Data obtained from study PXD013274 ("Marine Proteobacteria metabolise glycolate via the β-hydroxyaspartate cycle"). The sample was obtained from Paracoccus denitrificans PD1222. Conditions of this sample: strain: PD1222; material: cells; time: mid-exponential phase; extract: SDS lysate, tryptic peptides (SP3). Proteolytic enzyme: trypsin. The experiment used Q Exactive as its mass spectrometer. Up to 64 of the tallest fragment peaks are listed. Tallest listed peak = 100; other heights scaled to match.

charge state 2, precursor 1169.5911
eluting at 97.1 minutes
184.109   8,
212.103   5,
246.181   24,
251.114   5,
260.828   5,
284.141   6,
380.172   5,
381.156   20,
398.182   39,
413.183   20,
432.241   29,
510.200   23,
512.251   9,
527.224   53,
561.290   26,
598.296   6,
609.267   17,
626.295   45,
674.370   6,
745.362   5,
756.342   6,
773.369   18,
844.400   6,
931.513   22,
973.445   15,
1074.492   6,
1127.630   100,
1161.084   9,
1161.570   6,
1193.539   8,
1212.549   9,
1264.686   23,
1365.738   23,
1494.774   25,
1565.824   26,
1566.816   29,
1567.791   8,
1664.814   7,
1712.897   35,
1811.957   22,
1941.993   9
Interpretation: NPWEVFAETHPVGTVIEGEVK
Confidence: 99%
Modified residues: none
Elemental formula: C107H160N26O33
Calculated monoisotopic mass: 2337.1641 Da
Mass error: +1.5 ppm
Share of listed intensity explained: 94%
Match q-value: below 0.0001
From protein: 30S ribosomal protein S1 (Pden_3786, A1B8K8)
Position in protein: 369-389
Protein's organism: Paracoccus denitrificans
Measured neutral mass: 2337.168 Da
Stretches of unproven order: N1-P2, P11-V12, G13-V15, G18-E19, V20-K21
Fragment ions:
a2 184.109
b2 212.103
y2 246.181
internal PW 284.141
b3-H2O 380.172
b3-NH3 381.156
b3 398.182
internal PWE 413.183
y4 432.241
b4-NH3 510.200
internal PWEV 512.251
b4 527.224
y5 561.290
a5 598.296
b5-NH3 609.267
b5 626.295
y6 674.370
b6-NH3 756.342
b6 773.369
b7 844.400
y9 931.513
b8 973.445
b9 1074.492
y11 1127.630
prec-NH3^2 1161.084
b10-H2O 1193.539
y12 1264.686
y13 1365.738
y14 1494.774
y15 1565.824
y15 isotope 1566.816
b15 1664.814
y16 1712.897
y17 1811.957